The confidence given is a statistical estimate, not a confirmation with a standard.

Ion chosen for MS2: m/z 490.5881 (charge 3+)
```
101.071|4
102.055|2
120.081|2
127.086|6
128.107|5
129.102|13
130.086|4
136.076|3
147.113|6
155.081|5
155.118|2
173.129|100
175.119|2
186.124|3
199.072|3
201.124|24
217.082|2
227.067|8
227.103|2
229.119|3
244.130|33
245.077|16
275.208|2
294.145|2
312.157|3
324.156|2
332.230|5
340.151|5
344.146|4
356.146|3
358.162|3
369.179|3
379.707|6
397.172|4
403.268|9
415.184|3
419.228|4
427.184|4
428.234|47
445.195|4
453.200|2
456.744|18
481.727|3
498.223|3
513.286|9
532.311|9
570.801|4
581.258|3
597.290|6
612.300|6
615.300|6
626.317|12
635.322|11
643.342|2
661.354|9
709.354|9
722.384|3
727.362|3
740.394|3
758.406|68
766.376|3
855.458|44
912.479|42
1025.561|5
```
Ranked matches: {"TVEDLGPPEEAGKK": 0.99}
Modifications: none | Mass error: +1.0 ppm | Neutral mass: 1468.742 Da
Peaks accounted for: a2 at 173.129; y7 at 758.406; y8²⁺ at 428.234; y8 at 855.458; y9 at 912.479; b2 at 201.124; y9²⁺ at 456.744; int. ED at 245.077; y1-H2O at 129.102; y12-H2O²⁺ at 626.317; y12²⁺ at 635.322; y5 at 532.311; y6 at 661.354; y10²⁺ at 513.286; y4 at 403.268; int. ED-H2O at 227.067; b6-H2O at 597.290; b6 at 615.300; int. PEEAGK at 612.300; y7²⁺ at 379.707; int. GP-CO at 127.086; y1 at 147.113; y10 at 1025.561; int. EDL-H2O at 340.151; int. GP at 155.081; y3 at 332.230; b4 at 445.195; int. VED at 344.146; y11²⁺ at 570.801; b4-H2O at 427.184; y8-H2O²⁺ at 419.228; y1-NH3 at 130.086; int. GK at 186.124; y7-H2O at 740.394; int. VE at 229.119; int. PPEEAG at 581.258; b3-H2O at 312.157; int. PEE at 356.146; int. EDL at 358.162; int. EDLG at 415.184; int. PPEE at 453.200; int. PE at 227.103; Imm-E at 102.055; int. PPE at 324.156; y6-H2O at 643.342; int. ED-CO at 217.082; y2 at 275.208

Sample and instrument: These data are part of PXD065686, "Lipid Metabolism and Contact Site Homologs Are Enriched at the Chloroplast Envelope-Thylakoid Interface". In terms of species, the sample is from Lathyrus oleraceus. The sample: material: chloroplast membrane fraction; extract: sucrose gradient membrane fraction, in-gel tryptic digest. Proteins were proteolysed with trypsin. Instrument: Orbitrap Eclipse.